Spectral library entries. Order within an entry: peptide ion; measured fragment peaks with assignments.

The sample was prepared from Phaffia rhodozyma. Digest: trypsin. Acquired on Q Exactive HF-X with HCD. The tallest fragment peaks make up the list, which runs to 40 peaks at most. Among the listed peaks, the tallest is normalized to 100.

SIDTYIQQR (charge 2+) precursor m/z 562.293
110.071(4)
120.081(7)
129.102(8)
136.076(27) [imm(Y)]
173.128(48) [a2]
175.119(12) [y1]
192.102(6)
193.097(5)
197.128(4)
201.123(10) [b2]
215.139(3)
217.082(4)
233.128(5)
234.145(6)
237.123(100)
261.123(7)
265.118(14)
279.097(6)
335.192(12)
362.134(4)
371.691(3)
372.194(5)
376.149(5)
380.144(7)
408.191(3)
431.235(7) [y3]
482.261(9)
500.282(8)
544.320(11) [y4]
645.321(5)
646.326(5)
707.383(10) [y5]
728.392(6)
742.377(20)
743.379(40)
808.431(11) [y6]
857.402(6)
858.406(19)
905.448(5) [y7-H2O]
923.457(28) [y7]
Assignment confidence: 0.99

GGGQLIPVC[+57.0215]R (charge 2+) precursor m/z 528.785
110.072(8)
115.050(4) [b2]
129.102(5)
136.076(6)
155.118(5)
172.072(6) [b3]
173.128(6)
175.119(8) [y1]
186.087(13) [int GQ]
189.098(9)
201.123(5)
203.121(3)
210.026(3)
217.134(3)
221.096(3)
243.109(4) [int GGQ]
272.160(4)
299.171(4) [int GQL]
300.130(11) [b4]
302.182(3)
318.122(3) [y2-NH3]
339.166(3)
359.192(10)
368.193(18)
385.219(6) [a5]
396.187(10) [b5-NH3]
413.214(12) [b5]
481.277(8)
498.304(4) [a6]
510.263(3)
514.243(5) [y4-NH3]
526.299(3) [b6]
531.271(100) [y4]
544.318(3)
644.355(27) [y5]
687.405(6)
757.438(21) [y6]
778.420(3)
811.392(3)
857.514(4)
Assignment confidence: 0.99